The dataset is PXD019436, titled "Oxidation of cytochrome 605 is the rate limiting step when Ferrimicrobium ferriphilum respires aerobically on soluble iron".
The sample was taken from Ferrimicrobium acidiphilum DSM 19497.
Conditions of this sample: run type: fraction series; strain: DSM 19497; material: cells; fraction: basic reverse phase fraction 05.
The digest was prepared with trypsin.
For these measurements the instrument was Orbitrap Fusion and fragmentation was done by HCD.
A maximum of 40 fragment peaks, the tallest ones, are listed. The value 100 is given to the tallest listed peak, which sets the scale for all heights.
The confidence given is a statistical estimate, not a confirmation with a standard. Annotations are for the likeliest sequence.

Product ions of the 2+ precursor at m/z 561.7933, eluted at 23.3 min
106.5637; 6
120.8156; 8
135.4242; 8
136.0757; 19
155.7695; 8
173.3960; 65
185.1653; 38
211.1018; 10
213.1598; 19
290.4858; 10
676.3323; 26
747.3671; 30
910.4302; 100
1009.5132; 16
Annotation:
| m/z | ion |
|---|---|
| 136.0757 | immonium Y |
| 185.1653 | a2 |
| 213.1598 | b2 |
| 676.3323 | y6 |
| 747.3671 | y7 |
| 910.4302 | y8 |
| 1009.5132 | y9 |
Match: IVYADGTVER
Confidence: 0.90
Lower-ranked matches: n/a
Modified residues: none; Formula: C49H79N13O17; Monoisotopic mass: 1121.5717 Da; Share of listed intensity explained: 68%; Bond coverage: 4 of 9; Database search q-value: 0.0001; Source protein: Prenyltransferase (FEAC_17320, A0A0D8FTA1); Residues: 209-218; Species: Ferrimicrobium acidiphilum